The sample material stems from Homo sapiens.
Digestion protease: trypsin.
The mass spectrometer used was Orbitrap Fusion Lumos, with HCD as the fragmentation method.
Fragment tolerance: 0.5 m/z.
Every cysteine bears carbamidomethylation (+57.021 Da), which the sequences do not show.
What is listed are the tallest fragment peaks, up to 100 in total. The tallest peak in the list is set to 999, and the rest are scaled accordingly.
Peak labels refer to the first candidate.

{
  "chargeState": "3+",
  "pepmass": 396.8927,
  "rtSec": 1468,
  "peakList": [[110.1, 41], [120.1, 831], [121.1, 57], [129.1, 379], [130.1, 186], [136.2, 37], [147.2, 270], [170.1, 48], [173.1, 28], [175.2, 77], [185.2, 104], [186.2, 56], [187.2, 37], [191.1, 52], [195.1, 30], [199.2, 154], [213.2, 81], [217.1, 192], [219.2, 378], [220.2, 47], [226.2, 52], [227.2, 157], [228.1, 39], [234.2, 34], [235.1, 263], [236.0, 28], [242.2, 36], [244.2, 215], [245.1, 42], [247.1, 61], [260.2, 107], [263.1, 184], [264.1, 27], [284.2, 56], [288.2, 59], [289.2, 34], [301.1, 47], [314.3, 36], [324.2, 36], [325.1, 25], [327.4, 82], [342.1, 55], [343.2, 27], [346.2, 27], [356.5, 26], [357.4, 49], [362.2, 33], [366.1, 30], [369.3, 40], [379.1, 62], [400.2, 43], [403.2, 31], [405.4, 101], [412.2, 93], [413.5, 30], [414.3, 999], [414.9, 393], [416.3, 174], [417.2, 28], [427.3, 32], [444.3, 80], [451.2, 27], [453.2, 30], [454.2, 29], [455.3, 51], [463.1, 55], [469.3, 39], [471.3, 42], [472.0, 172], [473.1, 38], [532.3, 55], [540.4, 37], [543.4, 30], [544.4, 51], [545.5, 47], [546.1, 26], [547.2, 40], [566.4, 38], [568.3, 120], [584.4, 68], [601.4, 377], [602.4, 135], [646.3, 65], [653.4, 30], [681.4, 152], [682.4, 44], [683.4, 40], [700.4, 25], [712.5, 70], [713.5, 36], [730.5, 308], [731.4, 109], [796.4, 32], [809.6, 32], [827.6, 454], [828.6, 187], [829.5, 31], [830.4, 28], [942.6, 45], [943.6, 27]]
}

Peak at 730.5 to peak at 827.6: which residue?
The observed gap, 97.1, agrees with the residue mass of proline (P), 97.1.

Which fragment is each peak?
147.2 y1+ | 260.2 y2+ | 416.3 y4+ | 544.4 y5+ | 601.4 y6+ | 730.5 y7+ | 244.2 y7+++ | 827.6 y8+ | 414.3 y8++ | 942.6 y9+ | 472.0 y9++ | 247.1 b2+ | 362.2 b3+ | 129.1 y1-H2O+ | 405.4 y8-H2O++ | 219.2 a2+ | 120.1 Imm-F | 417.2 y4+ iso1 | 602.4 y6+ iso1 | 731.4 y7+ iso1 | 828.6 y8+ iso1 | 943.6 y9+ iso1

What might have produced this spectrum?
VFDPEGKGVLK (99%)

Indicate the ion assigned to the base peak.
m/z 414.3 represents y8++, namely the last 8 residues (PEGKGVLK), charge 2+.